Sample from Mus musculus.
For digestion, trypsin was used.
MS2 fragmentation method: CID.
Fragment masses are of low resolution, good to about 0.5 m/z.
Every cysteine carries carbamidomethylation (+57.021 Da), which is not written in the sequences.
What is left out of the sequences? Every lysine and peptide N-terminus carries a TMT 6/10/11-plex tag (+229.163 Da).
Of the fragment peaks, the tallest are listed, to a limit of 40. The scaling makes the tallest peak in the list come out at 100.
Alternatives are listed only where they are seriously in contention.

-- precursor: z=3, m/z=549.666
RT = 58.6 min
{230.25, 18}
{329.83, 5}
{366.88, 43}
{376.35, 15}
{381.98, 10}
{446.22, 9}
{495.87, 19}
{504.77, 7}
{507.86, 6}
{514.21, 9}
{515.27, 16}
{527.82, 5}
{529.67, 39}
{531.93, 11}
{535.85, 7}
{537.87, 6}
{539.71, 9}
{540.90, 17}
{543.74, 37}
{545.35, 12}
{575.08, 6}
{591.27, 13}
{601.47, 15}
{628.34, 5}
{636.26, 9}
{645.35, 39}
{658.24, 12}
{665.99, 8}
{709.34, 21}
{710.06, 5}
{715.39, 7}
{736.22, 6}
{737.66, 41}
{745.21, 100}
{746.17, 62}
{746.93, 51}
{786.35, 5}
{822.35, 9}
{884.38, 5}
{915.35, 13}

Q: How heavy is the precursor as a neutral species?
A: Using (m/z − 1.00728) × 3, the mass is 1645.976 Da.

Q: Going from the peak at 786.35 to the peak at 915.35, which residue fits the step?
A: The spacing comes out at 129.00. That corresponds to glutamate (E), residue mass 129.04.

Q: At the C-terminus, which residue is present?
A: Lysine [K].

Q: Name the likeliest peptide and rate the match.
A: {"SEVLQESIRK": "99%"}

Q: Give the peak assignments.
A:
| m/z | ion |
|---|---|
| 366.88 | y4 2+ |
| 645.35 | y3 |
| 543.74 | parent-H2O 3+ |
| 515.27 | y2-NH3 |
| 601.47 | y8 2+ |
| 376.35 | y1 |
| 915.35 | b6 |
| 658.24 | b4 |
| 545.35 | b3 |
| 446.22 | b2 |
| 636.26 | b9 2+ |
| 514.21 | y2-H2O |
| 665.99 | y9 2+ |
| 715.39 | y4-NH3 |
| 786.35 | b5 |
| 628.34 | y3-NH3 |

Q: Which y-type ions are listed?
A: y1, y3, y4, y8 and y9.

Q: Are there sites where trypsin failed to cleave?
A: The enzyme failed to cut after R9, giving a count of 1.